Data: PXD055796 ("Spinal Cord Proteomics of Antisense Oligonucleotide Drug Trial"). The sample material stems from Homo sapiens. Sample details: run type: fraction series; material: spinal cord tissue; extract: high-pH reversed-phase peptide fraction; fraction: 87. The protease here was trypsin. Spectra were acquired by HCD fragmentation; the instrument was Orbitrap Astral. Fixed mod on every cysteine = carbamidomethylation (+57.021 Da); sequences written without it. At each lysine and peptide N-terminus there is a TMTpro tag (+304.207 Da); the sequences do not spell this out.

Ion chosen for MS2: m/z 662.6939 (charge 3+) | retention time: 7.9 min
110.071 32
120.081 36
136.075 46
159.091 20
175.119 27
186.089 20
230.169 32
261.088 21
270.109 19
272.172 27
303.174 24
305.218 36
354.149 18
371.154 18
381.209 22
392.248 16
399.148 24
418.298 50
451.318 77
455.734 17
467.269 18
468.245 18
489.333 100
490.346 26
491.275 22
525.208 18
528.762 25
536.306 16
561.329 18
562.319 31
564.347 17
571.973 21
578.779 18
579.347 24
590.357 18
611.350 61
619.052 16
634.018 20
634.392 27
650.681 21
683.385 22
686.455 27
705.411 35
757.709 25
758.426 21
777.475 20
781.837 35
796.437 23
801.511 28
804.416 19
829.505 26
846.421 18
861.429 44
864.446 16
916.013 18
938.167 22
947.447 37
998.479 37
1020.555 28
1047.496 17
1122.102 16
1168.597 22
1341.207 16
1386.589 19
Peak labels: y1 +R 175.12, y2 +Q 303.17, y6 804.42, y7 +G 861.43, y8 +H 998.48, y10 +GL 1168.60, b2 +AD 491.28, b4 +LT 705.41, H immonium 110.07, W immonium 159.09
Best match: ADLTIGLHGEWVSQR (fair, 80%)
Observed mass: 1985.060 Da